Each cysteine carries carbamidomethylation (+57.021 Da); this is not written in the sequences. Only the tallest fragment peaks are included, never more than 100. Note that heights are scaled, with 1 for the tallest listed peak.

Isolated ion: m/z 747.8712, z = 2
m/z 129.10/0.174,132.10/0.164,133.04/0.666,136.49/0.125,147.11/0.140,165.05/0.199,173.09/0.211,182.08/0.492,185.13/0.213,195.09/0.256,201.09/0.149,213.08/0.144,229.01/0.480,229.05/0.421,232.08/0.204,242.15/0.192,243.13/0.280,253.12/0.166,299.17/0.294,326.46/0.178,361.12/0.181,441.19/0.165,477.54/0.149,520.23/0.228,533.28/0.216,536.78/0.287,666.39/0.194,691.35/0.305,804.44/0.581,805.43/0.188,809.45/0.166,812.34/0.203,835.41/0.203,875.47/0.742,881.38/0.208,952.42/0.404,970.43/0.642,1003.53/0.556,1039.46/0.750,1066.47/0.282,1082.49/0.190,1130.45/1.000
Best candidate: GHPLGATGLAQCAEL - almost certain
Molecular formula: C63H103N19O21S
Theoretical neutral mass: 1493.7297 Da
Error: -1.2 ppm
Explained intensity: 32%
Bonds covered: 7 of 14
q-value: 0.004
From protein: Sterol carrier protein 2 (SCP2, P22307)
Taxon: Homo sapiens
Precursor neutral mass: 1493.728 Da
Order not shown by the fragments: G1-H2, P3-A6, T7-G8, C12-E14
Annotated peaks: 132.10 [y1] | 133.04 [immonium C(cam)] | 195.09 [b2] | 242.15 [internal LGA] | 243.13 [y2-H2O] | 361.12 [internal CAE] | 533.28 [b6] | 691.35 [b8] | 804.44 [b9] | 875.47 [b10] | 1003.53 [b11]

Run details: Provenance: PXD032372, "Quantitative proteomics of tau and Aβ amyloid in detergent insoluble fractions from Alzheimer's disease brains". This one is from Homo sapiens. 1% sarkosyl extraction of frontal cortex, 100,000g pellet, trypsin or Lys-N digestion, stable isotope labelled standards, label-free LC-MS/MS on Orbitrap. Sample details: material: frontal cortex; clinical group: Alzheimer's disease. For digestion, trypsin was used. Instrument used: Orbitrap Eclipse. Fragmentation used: HCD.